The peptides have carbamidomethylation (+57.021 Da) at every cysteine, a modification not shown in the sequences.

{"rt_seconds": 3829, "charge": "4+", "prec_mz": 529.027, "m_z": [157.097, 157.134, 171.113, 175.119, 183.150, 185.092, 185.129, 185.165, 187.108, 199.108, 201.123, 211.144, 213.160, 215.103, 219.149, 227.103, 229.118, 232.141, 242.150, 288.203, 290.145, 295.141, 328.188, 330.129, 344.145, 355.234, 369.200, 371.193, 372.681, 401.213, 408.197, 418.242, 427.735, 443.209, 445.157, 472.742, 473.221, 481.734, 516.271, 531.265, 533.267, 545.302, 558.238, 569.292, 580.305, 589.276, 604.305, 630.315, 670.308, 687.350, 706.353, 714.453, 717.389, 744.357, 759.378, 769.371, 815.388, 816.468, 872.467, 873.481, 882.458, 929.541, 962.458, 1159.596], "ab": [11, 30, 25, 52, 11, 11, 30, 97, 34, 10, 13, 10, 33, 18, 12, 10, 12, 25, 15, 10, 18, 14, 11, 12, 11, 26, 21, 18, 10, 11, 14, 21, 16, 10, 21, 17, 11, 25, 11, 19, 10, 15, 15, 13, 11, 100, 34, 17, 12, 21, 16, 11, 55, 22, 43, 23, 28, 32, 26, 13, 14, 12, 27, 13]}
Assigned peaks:
mz,ion
171.113,b2+
175.119,y1+
232.141,y2+
369.200,y3+
372.681,y6++
408.197,y7++
473.221,y8-NH3++
481.734,y8++
516.271,y4+
531.265,y9++
630.315,y5+
670.308,int PEDKAE
744.357,y6+
815.388,y7+
962.458,y8+
Top hit: GIPEDKAEVIVFANNFHGR
Assignment confidence: 0.99
Chemical formula: C95H145N27O28
Calculated mass: 2112.0752 Da
Source protein: ornithine aminotransferase (rocD, Q1CVT9)
Position in protein: 134-152
Observed mass: 2112.079 Da
Another precursor seems to contribute: VLDVDDLVIADKDR, charge 3, m/z 529.29; its peaks: b2+ 213.160, y2+ 290.145, b3+ 328.188, y3+ 418.242, y4+ 533.267, y5+ 604.305, y6+ 717.389, y8+ 929.541, y10+ 1159.596

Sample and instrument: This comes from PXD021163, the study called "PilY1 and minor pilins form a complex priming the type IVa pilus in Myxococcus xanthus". This one is from Myxococcus xanthus DK 1622. Experimental condition: strain: DK1622 derivative. Protein digestion was performed with trypsin. Data were collected on Q Exactive.